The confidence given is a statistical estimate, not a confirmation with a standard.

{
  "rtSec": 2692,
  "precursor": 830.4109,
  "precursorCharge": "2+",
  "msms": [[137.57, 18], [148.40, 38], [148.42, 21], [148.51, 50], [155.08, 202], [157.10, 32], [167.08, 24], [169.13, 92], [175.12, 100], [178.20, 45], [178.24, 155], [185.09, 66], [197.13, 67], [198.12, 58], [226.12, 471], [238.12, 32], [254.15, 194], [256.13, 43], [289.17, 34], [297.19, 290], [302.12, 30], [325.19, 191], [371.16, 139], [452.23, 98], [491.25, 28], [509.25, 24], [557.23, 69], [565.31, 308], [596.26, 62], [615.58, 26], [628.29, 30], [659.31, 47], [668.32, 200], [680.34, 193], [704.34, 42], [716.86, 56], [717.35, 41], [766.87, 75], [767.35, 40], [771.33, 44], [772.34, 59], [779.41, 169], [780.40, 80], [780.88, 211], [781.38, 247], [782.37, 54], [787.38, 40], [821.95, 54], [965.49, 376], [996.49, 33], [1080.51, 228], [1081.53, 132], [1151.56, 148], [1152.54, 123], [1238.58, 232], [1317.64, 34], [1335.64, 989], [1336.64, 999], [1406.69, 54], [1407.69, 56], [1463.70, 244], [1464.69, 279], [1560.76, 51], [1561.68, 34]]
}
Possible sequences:
* VPGAPSADWVDIYNR, 0.99
Formula: C75H110N20O23
Mass error: +1.2 ppm
Intensity explained: 83%
Protein match: Uncharacterized protein (I4F81_008442, A0ACC3C6S4)
Location: 57-71
Order not shown by the fragments: none
What each peak is:
175.12 y1
289.17 y2
452.23 y3
565.31 y4
680.34 y5
779.41 y6
965.49 y7
1080.51 y8
1151.56 y9
1238.58 y10
1335.64 y11
668.32 y11 2+
1406.69 y12
1463.70 y13
1560.76 y14
780.88 y14 2+
197.13 b2
254.15 b3
325.19 b4
1317.64 y11-H2O
659.31 y11-H2O 2+
169.13 a2
297.19 a4
155.08 int. PG
157.10 int. PS-CO
167.08 int. PS-H2O
185.09 int. PS
226.12 int. PGA
238.12 int. APS-H2O
256.13 int. APS
302.12 int. DW
371.16 int. PSAD
491.25 int. VDIY
781.38 y14 2+ iso1
1336.64 y11 iso1
1407.69 y12 iso1
1464.69 y13 iso1

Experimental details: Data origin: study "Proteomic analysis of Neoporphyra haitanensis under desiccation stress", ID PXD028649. Sample origin: Pyropia haitanensis. Experimental condition: material: thalli; treatment: desiccation to 5% relative water content. Protease for the digest: trypsin. The measurements used Orbitrap Fusion Lumos as the mass spectrometer and HCD for fragmentation.